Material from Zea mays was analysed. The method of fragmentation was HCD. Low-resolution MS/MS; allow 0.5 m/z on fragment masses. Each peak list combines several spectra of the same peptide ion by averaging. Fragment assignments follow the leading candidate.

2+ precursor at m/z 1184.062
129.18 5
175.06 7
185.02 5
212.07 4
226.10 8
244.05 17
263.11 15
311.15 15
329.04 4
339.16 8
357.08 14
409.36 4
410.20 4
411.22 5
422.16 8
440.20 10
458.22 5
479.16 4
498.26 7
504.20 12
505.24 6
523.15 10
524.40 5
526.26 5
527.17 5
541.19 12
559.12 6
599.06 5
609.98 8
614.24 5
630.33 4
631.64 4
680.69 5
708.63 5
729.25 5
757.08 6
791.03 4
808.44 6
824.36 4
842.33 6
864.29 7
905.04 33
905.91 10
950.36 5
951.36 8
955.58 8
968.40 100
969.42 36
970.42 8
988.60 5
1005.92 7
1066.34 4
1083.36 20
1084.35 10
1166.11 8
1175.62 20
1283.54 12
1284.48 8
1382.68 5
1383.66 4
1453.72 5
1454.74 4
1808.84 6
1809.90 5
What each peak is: y1 = 175.06; y4 = 498.26; y5 = 599.06; y9 = 968.40; y10 = 1083.36; y12 = 1283.54; y14 = 1453.72; y18 = 1808.84; y18^2 = 905.04; y19^2 = 955.58; y20^2 = 1005.92; b2 = 244.05; b3 = 357.08; b4 = 458.22; b5 = 559.12; y9-18 = 950.36; y9-17 = 951.36; b2-18 = 226.10; b3-18 = 339.16; b4-18 = 440.20; b5-18 = 541.19; a3 = 329.04; y9 M+1 = 969.42; y14 M+1 = 1454.74; y18 M+1 = 1809.90
Matches: {"ENITTPNGSAVTVDPNASTHADR": "secure"}
Chemical formula: C96H155N31O39
Theoretical neutral mass: 2366.1098 Da
Bond coverage: 11 of 22
Order taken from the database: E1-N2, P6-S9, A10-V11, T12-V13, P15-S18, H20-D22